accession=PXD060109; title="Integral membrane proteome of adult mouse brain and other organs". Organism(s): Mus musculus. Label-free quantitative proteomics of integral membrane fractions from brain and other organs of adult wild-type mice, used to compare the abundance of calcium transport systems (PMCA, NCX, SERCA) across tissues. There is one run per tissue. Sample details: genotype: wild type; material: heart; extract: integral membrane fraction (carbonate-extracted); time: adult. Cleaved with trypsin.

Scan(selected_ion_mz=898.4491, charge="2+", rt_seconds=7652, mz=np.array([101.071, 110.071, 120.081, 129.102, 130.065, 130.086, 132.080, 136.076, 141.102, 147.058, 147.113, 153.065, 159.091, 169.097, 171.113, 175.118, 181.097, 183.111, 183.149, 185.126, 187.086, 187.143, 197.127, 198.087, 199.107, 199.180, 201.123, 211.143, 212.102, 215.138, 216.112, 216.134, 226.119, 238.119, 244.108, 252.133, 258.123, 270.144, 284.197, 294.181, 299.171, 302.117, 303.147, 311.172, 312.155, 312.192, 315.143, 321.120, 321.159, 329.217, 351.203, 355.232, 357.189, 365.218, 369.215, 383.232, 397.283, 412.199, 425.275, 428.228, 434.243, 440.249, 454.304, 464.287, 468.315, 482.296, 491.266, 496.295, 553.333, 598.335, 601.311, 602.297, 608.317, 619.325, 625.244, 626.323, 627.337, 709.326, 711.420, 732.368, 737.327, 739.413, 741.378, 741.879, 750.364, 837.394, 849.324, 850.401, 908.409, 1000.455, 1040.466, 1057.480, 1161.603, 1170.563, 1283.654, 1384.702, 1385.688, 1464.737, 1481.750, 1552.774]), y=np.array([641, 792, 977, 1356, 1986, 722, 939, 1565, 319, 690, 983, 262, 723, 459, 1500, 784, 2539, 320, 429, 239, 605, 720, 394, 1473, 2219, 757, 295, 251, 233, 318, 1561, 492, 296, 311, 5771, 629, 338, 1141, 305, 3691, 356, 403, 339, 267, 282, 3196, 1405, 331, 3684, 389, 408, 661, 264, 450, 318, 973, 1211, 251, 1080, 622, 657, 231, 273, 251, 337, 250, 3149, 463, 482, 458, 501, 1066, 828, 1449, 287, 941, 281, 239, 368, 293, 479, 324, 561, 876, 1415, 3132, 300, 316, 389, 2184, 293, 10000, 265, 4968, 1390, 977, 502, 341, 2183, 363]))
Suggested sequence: GWAPTLIGYSMQGLC(pam)K
Confidence in the match: fairly confident
Next best: n/a
Mods: propionamide on C15
Elemental formula: C81H126N20O22S2
Theoretical neutral mass: 1794.8797 Da
Explained intensity: 77%
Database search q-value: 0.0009
Protein: Solute carrier family 25 member 3 (Slc25a3, Q8VEM8)
Species: Mus musculus
Measured neutral mass: 1794.884 Da
Peak labels:
- 1057.480: y9
- 244.108: b2
- 1170.563: y10
- 294.181: int. PTL-H2O
- 321.159: y2
- 312.192: int. PTL
- 491.266: y4
- 837.394: y7
- 181.097: int. PT-H2O
- 199.107: int. PT
- 1000.455: y8
- 1481.750: y13
- 136.076: imm(Y)
- 216.112: a2
- 171.113: int. IG
- 619.325: y5
- 750.364: y6
- 315.143: b3
- 1283.654: y11
- 129.102: y1-H2O
- 270.144: int. APT
- 425.275: int. PTLI
- 602.297: y5-NH3
- 147.113: y1
- 1384.702: y12
- 383.232: int. APTL
- 626.323: b6
- 741.879: y13 2+ 13C
- 608.317: b6-H2O
- 159.091: imm(W)
- 130.086: y1-NH3
- 187.143: int. TL-CO
- 434.243: y3
- 101.071: imm(Q)
- 252.133: int. APT-H2O
- 741.378: y13 2+
- 169.097: int. AP
- 598.335: a6
- 197.127: int. TL-H2O
- 711.420: a7
- 1552.774: y14
- 299.171: int. QGL
- 1464.737: y13-NH3
- 303.147: y2-H2O
- 258.123: int. WA
- 739.413: b7
- 141.102: int. AP-CO
- 215.138: int. TL
- 284.197: int. LIG
- 1040.466: y9-NH3
- 732.368: y13-H2O 2+
- 412.199: b4
- 482.296: int. PTLIG